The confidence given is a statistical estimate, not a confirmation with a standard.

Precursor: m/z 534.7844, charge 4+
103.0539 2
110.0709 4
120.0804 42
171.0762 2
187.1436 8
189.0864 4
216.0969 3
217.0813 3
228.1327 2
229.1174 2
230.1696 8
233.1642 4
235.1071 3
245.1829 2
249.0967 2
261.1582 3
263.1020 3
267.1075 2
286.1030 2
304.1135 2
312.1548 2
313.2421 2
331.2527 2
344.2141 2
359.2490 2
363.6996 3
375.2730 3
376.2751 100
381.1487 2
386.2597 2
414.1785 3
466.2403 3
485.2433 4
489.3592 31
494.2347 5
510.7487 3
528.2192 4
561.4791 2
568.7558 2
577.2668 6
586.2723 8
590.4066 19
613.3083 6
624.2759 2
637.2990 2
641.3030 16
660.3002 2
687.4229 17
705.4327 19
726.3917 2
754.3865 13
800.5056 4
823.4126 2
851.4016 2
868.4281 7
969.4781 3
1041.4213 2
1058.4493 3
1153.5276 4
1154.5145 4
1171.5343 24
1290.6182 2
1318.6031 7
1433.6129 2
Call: LNEHFLNTSDFLDTIK(+229.16)
Estimated probability: 99%
Alternatives: -
Mods: a TMT 6/10/11-plex tag on K16; Molecular formula: C94[13C]4H151N22[15N]O30; Monoisotopic mass: 2135.1102 Da; Explained intensity: 90%; Backbone bonds with an ion: 12 of 15; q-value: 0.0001; Protein match: Isocitrate dehydrogenase [NADP] (IDH2, A0ABI7YM89); Measured neutral mass: 2135.108 Da; Order taken from the database: L1-N2, E3-H4, S9-D10
Matched peaks:
  376.2751 y1
  489.3592 y2
  245.1829 y2^2
  590.4066 y3
  705.4327 y4
  228.1327 b2
  494.2347 b4
  641.3030 b5
  754.3865 b6
  868.4281 b7
  969.4781 b8
  485.2433 b8^2
  1171.5343 b10
  586.2723 b10^2
  1318.6031 b11
  359.2490 y1-NH3
  687.4229 y4-H2O
  344.2141 y4-H2O^2
  800.5056 y5-H2O
  624.2759 b5-NH3
  851.4016 b7-NH3
  1153.5276 b10-H2O
  1154.5145 b10-NH3
  577.2668 b10-H2O^2
  466.2403 a4
  613.3083 a5
  726.3917 a6
  171.0762 internal TS-H2O
  189.0864 internal TS
  216.0969 internal NT
  217.0813 internal DT
  229.1174 internal LD
  233.1642 internal FL-CO
  235.1071 internal DF-CO
  249.0967 internal EH-H2O
  261.1582 internal FL
  263.1020 internal DF
  267.1075 internal EH
  286.1030 internal TSD-H2O
  304.1135 internal TSD
  381.1487 internal NEH
  414.1785 internal EHF
  528.2192 internal NEHF
  110.0709 imm(H)
  120.0804 imm(F)
  230.1696 cleaved tag

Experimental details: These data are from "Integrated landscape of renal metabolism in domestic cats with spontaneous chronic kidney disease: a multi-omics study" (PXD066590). The sample was obtained from Felis catus. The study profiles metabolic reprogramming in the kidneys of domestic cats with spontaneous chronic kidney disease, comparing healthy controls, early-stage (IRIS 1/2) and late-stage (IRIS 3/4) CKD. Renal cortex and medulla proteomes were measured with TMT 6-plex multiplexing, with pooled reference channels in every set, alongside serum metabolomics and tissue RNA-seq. The sample: material: kidney medulla. Digestion: trypsin. Recorded on Orbitrap Fusion Lumos.